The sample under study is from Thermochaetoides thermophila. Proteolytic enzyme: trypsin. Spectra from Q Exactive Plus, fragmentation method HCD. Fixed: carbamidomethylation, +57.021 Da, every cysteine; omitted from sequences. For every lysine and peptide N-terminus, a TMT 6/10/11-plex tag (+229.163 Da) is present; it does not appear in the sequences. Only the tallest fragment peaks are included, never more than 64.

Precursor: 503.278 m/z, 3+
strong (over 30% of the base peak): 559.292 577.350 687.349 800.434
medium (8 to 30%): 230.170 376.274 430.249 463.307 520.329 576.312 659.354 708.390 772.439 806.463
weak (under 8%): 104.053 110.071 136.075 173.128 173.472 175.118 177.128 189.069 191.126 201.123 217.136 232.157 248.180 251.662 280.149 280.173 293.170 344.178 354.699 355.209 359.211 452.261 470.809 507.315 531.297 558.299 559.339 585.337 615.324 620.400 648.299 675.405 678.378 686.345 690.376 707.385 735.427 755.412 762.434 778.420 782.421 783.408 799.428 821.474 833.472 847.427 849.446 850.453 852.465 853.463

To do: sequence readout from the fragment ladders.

Precursor record: m/z 503.278 | charge 3+ | neutral mass 1506.812 Da.

y series | from C-terminus | start H2O + H+ (19.018):
y1 376.274: +357.256 = K(+229.16)
y2 463.307: +87.033 = S
y3 520.329: +57.022 = G
y4 577.350: +57.021 = G
y5 708.390: +131.040 = M
y6 821.474: +113.084 = L/I
Subtracting the last y ion from MH+: 686.35 = an unread stretch

Series: b; read from: N-terminus; start: a proton (1.007):
b1 359.211: +358.204 = E with the terminal +229.16
b2 430.249: +71.038 = A
b3 559.292: +129.043 = E
b4 687.349: +128.057 = Q
b5 800.434: +113.085 = L/I

It matches EAEQLMGGSK, which is 1506.812 Da by calculation. These steps cannot tell L from I.

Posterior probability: 0.99
Peak labels: 376.274 (y1 +K) | 463.307 (y2 +S) | 232.157 (y2^2) | 520.329 (y3 +G) | 577.350 (y4 +G) | 708.390 (y5 +M) | 354.699 (y5^2) | 821.474 (y6 +L) | 359.211 (b1 +E) | 430.249 (b2 +A) | 559.292 (b3 +E) | 687.349 (b4 +Q) | 800.434 (b5 +L) | 251.662 (y3-18^2) | 559.339 (y4-18) | 280.173 (y4-18^2) | 690.376 (y5-18) | 782.421 (b5-18) | 783.408 (b5-17) | 531.297 (a3) | 659.354 (a4) | 772.439 (a5) | 189.069 (internal MG) | 104.053 (M immonium) | 230.170 (whole tag)